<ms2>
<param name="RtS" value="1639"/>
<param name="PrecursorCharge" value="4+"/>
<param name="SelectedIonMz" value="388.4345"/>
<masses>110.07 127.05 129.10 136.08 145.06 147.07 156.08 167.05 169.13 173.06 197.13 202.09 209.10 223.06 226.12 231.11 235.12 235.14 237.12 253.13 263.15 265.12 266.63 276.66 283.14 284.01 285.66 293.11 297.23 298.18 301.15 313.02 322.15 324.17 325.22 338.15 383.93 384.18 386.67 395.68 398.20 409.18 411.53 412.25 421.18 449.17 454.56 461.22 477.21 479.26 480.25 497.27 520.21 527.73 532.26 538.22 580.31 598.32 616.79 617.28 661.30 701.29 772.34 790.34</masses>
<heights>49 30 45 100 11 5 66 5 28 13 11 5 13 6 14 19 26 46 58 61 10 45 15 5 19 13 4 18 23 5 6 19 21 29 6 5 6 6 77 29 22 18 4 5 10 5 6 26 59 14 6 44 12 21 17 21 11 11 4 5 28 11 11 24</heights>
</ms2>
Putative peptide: GDKPVTYEEAHAPH
Posterior probability: 99%
Calculated mass: 1549.7161 Da
Precursor mass error: -4.7 ppm
Share of listed intensity explained: 77%
Cleavages seen: 12 of 13
Organism: Homo sapiens
Measured neutral mass: 1549.709 Da
Explained peaks: H immonium 110.07 | Y immonium 136.08 | a2+ 145.06 | y1+ 156.08 | int(PV-CO) 169.13 | b2+ 173.06 | int(PV) 197.13 | int(AH) 209.10 | y4++ 231.11 | y2-H2O+ 235.12 | int(TY-CO) 237.12 | y2+ 253.13 | int(TY) 265.12 | y5++ 266.63 | b3-H2O+ 283.14 | int(YE) 293.11 | int(PVT) 298.18 | b3+ 301.15 | y6-H2O++ 322.15 | y3+ 324.17 | int(KPV) 325.22 | int(EAH) 338.15 | precursor-H2O++++ 383.93 | precursor-H2O++++ isotope 384.18 | y7-H2O++ 386.67 | y7++ 395.68 | b4+ 398.20 | int(EAHA) 409.18 | y4+ 461.22 | y8++ 477.21 | b5-H2O+ 479.26 | b5+ 497.27 | y9++ 527.73 | y5+ 532.26 | b6-H2O+ 580.31 | b6+ 598.32 | y11-H2O++ 616.79 | y6+ 661.30 | y7-H2O+ 772.34 | y7+ 790.34

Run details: Species sampled: Homo sapiens. These are HCD spectra.